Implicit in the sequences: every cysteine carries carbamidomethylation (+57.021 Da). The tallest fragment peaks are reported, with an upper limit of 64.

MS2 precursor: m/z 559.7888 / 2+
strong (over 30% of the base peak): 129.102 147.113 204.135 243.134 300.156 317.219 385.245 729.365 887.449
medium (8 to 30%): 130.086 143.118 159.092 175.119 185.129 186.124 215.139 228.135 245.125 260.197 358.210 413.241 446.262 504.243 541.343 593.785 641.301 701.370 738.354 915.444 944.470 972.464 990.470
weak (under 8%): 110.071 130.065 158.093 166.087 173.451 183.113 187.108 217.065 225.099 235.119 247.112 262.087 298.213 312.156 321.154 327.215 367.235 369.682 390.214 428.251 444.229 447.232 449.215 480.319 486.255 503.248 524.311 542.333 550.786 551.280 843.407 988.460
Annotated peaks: 147.113 y1, 204.135 y2, 390.214 y3, 447.232 y4, 503.248 y10²⁺, 327.215 b3, 729.365 b8, 915.444 b9, 972.464 b10, 129.102 y1-H2O, 130.086 y1-NH3, 186.124 y2-H2O, 187.108 y2-NH3, 988.460 y10-NH3, 143.118 a2, 701.370 a8, 887.449 a9, 944.470 a10, 550.786 precursor-H2O²⁺, 551.280 precursor-NH3²⁺, 159.092 W immonium
Matches:
- IGRGNSSGWGK: 0.99
Chemical formula: C47H75N17O15
Calculated mass: 1117.5629 Da
Mass error: +0.2 ppm
Explained intensity: 40%
Protein: Large ribosomal subunit protein uL15 (rplO, Q8RIH5)
Residues whose order the peaks leave open: G2-R3, G4-S7
Another precursor seems to contribute: GAVM[Oxidation]NPVDHPHGGGEGK [z=3] - 228.135 b3, 504.243 y6, 641.301 y7, 738.354 y8

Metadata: The sample originates from Fusobacterium nucleatum subsp. nucleatum ATCC 23726. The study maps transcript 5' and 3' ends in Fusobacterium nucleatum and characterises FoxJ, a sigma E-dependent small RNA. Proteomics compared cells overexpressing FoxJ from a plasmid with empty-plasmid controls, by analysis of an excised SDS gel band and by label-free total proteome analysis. Recorded for this sample: strain: ATCC 23726; material: cells; genome: NZ_CP028109.1. Enzyme: trypsin. Tandem mass spectra were obtained on Orbitrap Fusion by means of HCD fragmentation.